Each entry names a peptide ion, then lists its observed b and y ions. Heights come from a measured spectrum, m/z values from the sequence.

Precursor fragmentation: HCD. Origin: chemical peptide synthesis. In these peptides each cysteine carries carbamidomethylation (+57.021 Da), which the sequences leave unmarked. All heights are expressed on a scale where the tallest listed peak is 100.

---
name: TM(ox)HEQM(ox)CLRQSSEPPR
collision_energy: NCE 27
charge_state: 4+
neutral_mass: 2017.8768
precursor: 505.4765
msms:
  825.837: 10  # b13^2
  790.286: 1  # b6
  761.316: 14  # b12^2
  717.800: 11  # b11^2
  688.824: 11  # y11^2
  674.284: 7  # b10^2
  672.331: 3  # y6
  643.250: 6  # b5
  639.950: 14  # y15^3
  615.306: 30  # y10^2
  610.254: 4  # b9^2
  590.939: 11  # y14^3
  585.299: 5  # y5
  550.894: 3  # b13^3
  535.291: 13  # y9^2
  515.192: 3  # b4
  507.880: 1  # b12^3
  498.267: 17  # y4
  478.869: 8  # b11^3
  478.749: 9  # y8^2
  475.662: 3  # b7^2
  459.552: 2  # y11^3
  449.858: 4  # b10^3
  407.172: 1  # b9^3
  395.647: 6  # b6^2
  386.149: 3  # b3
  369.224: 100  # y3
  322.129: 6  # b5^2
  272.172: 13  # y2
  249.090: 2  # b2
  185.116: 23  # y3^2
  175.119: 9  # y1

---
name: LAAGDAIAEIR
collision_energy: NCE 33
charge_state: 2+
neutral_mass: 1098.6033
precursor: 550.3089
msms:
  986.527: 30  # y10
  915.489: 100  # y9
  844.452: 57  # y8
  787.431: 19  # y7
  672.404: 35  # y6
  601.367: 27  # y5
  499.251: 5  # b6
  488.283: 36  # y4
  428.214: 7  # b5
  417.246: 6  # y3
  313.187: 1  # b4
  288.203: 19  # y2
  256.166: 7  # b3
  185.128: 56  # b2
  175.119: 11  # y1

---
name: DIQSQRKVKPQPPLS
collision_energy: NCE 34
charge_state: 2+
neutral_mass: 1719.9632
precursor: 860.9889
msms:
  1308.738: 24  # b11
  1180.680: 3  # b10
  1083.627: 20  # b9
  955.532: 6  # b8
  808.468: 8  # b14^2
  803.475: 5  # y14^2
  766.446: 4  # y7
  751.926: 3  # b13^2
  728.369: 4  # b6
  703.399: 13  # b12^2
  654.873: 8  # b11^2
  638.351: 5  # y6
  590.844: 8  # b10^2
  542.317: 4  # b9^2
  413.239: 100  # y4
  316.187: 16  # y3
  219.134: 3  # y2
  106.050: 3  # y1

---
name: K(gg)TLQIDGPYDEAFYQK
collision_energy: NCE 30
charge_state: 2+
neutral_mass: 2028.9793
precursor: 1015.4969
msms:
  1686.801: 14  # y14
  1573.717: 19  # y13
  1445.658: 48  # y12
  1332.574: 79  # y11
  1245.611: 8  # b10
  1217.547: 100  # y10
  1160.526: 29  # y9
  900.410: 15  # y7
  870.468: 12  # b7
  813.446: 32  # b6
  785.383: 31  # y6
  698.420: 55  # b5
  656.340: 30  # y5
  457.277: 74  # b3
  438.235: 54  # y3
  344.193: 44  # b2
  275.171: 26  # y2
  147.113: 13  # y1

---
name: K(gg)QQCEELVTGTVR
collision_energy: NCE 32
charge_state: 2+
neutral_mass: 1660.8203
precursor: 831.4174
msms:
  1419.690: 22  # y12
  1291.631: 100  # y11
  1163.573: 72  # y10
  1003.542: 30  # y9
  874.499: 30  # y8
  745.457: 32  # y7
  632.373: 32  # y6
  533.304: 46  # y5
  499.262: 16  # b3
  432.257: 19  # y4
  371.204: 18  # b2
  175.119: 19  # y1

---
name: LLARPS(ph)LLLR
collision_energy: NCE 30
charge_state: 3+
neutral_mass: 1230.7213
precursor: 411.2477
msms:
  831.449: 11  # b7
  778.422: 10  # y6
  559.826: 54  # y9^2
  514.371: 22  # y4
  503.284: 100  # y8^2
  401.287: 10  # y3
  288.203: 22  # y2
  227.175: 15  # b2
  175.119: 61  # y1

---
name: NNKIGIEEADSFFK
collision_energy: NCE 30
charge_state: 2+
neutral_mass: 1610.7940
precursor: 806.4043
msms:
  1255.620: 56  # y11
  1142.536: 100  # y10
  1085.515: 11  # y9
  972.431: 25  # y8
  843.388: 12  # y7
  769.420: 3  # b7
  749.383: 13  # y13^2
  714.346: 9  # y6
  643.309: 9  # y5
  640.378: 6  # b6
  528.282: 17  # y4
  527.294: 4  # b5
  470.272: 47  # b4
  441.250: 6  # y3
  357.188: 58  # b3
  294.181: 8  # y2
  147.113: 8  # y1

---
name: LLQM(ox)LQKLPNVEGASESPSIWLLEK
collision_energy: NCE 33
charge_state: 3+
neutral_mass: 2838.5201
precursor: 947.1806
msms:
  1416.737: 30  # y13
  1359.715: 12  # y12
  1288.678: 42  # y11
  1201.646: 18  # y10
  1072.604: 41  # y9
  985.572: 100  # y8
  984.591: 41  # b8
  888.519: 15  # y7
  871.507: 12  # b7
  801.487: 15  # y6
  743.412: 27  # b6
  688.403: 58  # y5
  647.881: 10  # b11^2
  615.353: 22  # b5
  598.347: 15  # b10^2
  502.324: 31  # y4
  502.269: 22  # b4
  493.289: 10  # y8^2
  389.239: 38  # y3
  355.234: 43  # b3
  276.155: 21  # y2
  227.175: 34  # b2
  147.113: 23  # y1

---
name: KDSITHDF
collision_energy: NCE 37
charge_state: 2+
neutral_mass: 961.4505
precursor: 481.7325
msms:
  834.363: 38  # y7
  719.336: 24  # y6
  682.352: 7  # b6
  632.304: 8  # y5
  545.293: 18  # b5
  519.220: 51  # y4
  444.245: 4  # b4
  418.172: 100  # y3
  399.193: 32  # b7^2
  341.680: 7  # b6^2
  281.113: 25  # y2
  244.129: 21  # b2
  166.086: 51  # y1

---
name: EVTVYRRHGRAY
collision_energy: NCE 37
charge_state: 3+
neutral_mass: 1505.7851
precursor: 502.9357
msms:
  748.399: 4  # b6
  689.379: 19  # y11^2
  639.844: 100  # y10^2
  603.300: 63  # y5
  589.320: 22  # y9^2
  549.794: 100  # b9^2
  539.786: 15  # y8^2
  466.241: 30  # y4
  458.255: 11  # y7^2
  452.754: 11  # b7^2
  380.204: 15  # y6^2
  330.166: 7  # b3
  302.154: 7  # y5^2
  253.118: 7  # y2
  229.118: 22  # b2
  182.081: 15  # y1

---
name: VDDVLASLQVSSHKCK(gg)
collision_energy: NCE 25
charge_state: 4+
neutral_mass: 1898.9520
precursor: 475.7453
msms:
  959.473: 6  # y7
  860.404: 18  # y6
  785.922: 5  # y13^2
  773.372: 5  # y5
  736.388: 45  # y12^2
  700.351: 11  # b7
  686.340: 6  # y4
  679.846: 77  # y11^2
  644.327: 100  # y10^2
  613.319: 20  # b6
  600.811: 52  # y9^2
  549.281: 8  # y3
  544.269: 85  # y8^2
  542.282: 27  # b5
  491.261: 5  # y12^3
  480.240: 66  # y7^2
  453.566: 4  # y11^3
  430.706: 20  # y6^2
  429.198: 27  # b4
  421.186: 4  # y2
  400.877: 15  # y9^3
  387.190: 4  # y5^2
  330.130: 41  # b3
  261.156: 17  # y1
  215.103: 24  # b2
  131.081: 3  # y1^2

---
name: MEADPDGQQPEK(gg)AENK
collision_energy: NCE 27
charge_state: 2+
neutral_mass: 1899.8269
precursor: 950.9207
msms:
  1454.687: 42  # y12
  1242.607: 20  # y10
  1057.527: 13  # y8
  972.373: 28  # b9
  929.469: 91  # y7
  844.314: 10  # b8
  785.361: 25  # y13^2
  727.847: 100  # y12^2
  703.373: 13  # y5
  461.235: 28  # y4
  447.154: 31  # b4
  390.198: 16  # y3
  332.127: 15  # b3
  261.156: 13  # y2
  261.090: 31  # b2

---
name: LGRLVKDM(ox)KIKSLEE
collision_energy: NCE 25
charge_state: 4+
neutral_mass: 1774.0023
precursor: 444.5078
msms:
  718.398: 1  # y6
  693.419: 1  # b12^2
  667.461: 1  # b6
  649.902: 2  # b11^2
  605.314: 3  # y5
  585.855: 2  # b10^2
  554.647: 15  # y14^3
  543.324: 100  # b14^3
  539.366: 4  # b5
  529.313: 7  # b9^2
  500.309: 30  # b13^3
  497.268: 17  # y8^2
  465.266: 3  # b8^2
  462.615: 2  # b12^3
  433.604: 3  # b11^3
  423.750: 3  # y7^2
  391.748: 50  # b7^2
  390.906: 3  # b10^3
  353.211: 3  # b9^3
  334.234: 2  # b6^2
  277.103: 1  # y2
  148.060: 65  # y1